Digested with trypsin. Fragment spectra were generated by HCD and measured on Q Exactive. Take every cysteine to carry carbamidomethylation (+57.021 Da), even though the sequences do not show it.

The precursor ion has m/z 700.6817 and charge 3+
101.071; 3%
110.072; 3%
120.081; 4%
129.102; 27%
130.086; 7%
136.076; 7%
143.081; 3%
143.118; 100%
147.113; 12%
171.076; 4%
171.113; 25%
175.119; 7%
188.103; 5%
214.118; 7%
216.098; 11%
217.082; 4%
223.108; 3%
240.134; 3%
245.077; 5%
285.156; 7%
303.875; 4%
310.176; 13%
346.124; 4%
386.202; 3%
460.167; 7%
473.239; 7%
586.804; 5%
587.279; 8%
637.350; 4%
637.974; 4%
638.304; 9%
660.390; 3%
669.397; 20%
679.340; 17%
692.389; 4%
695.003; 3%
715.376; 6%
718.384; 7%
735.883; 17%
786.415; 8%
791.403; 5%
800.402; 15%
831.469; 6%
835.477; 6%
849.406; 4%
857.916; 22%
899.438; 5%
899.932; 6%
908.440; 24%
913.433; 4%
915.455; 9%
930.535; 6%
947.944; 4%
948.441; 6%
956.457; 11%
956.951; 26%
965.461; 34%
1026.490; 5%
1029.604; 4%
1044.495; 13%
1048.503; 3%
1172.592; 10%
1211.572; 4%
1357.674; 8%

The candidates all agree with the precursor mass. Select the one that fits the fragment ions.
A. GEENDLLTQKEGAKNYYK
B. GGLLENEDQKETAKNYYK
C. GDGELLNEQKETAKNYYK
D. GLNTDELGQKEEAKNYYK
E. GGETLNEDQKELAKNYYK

D, sequence GLNTDELGQKEEAKNYYK.

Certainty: 99%
Fragment assignments: y1 147.11, y2 310.18, y3 473.24, y4 587.28, y5 715.38, y6 786.42, y7 915.46, y8 1044.50, y9 1172.59, y9 2+ 586.80, y11 1357.67, y11 2+ 679.34, y12 2+ 735.88, y13 2+ 800.40, y14 2+ 857.92, y15 2+ 908.44, y16 2+ 965.46, b2 171.11, b3 285.16, b4 386.20, y1-H2O 129.10, y1-NH3 130.09, y8-H2O 1026.49, y13-H2O 2+ 791.40, y14-NH3 2+ 849.41, y15-H2O 2+ 899.44, y15-NH3 2+ 899.93, y16-H2O 2+ 956.46, y16-NH3 2+ 956.95, a2 143.12, prec-NH3 3+ 695.00, int(NT-CO) 188.10, int(NT) 216.10, int(TD) 217.08, int(DE) 245.08, int(TDE) 346.12, int(NTDE) 460.17, Imm-Q 101.07, Imm-Y 136.08
Probable second peptide in the scan: KPM[Oxidation]VVLGSSALQR [z=2] - y1 175.12, y7 718.38, y8 831.47, y9 930.54, y10 1029.60